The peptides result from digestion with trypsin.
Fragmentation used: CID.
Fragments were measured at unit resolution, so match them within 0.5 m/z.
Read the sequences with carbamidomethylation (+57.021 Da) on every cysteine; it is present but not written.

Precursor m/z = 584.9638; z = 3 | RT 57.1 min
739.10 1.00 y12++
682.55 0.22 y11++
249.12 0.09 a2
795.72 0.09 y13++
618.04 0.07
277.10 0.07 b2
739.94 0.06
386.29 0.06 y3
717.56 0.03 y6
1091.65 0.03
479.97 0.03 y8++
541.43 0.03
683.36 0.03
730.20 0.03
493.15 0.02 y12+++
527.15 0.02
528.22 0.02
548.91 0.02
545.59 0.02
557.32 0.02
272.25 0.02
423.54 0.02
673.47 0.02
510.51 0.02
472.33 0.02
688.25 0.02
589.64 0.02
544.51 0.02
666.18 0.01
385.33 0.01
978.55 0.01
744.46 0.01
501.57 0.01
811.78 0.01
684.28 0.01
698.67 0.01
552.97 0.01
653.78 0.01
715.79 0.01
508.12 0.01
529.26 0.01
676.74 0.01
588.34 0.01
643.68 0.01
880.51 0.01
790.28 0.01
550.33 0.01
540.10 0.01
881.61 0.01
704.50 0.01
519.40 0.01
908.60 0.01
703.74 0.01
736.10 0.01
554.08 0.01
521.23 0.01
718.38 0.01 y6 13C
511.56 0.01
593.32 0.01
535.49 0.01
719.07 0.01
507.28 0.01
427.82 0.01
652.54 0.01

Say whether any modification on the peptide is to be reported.
Negative.

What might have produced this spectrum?
- YLIEFELKESDNPR, probability 99%

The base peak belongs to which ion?
m/z 739.10 represents y12++, namely the last 12 residues (IEFELKESDNPR), charge 2+.

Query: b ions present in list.
b2.

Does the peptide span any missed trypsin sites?
Yes; the enzyme missed 1, after K8.

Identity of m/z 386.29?
The signal at m/z 386.29 is annotated y3: the last 3 residues (NPR), charge 1+.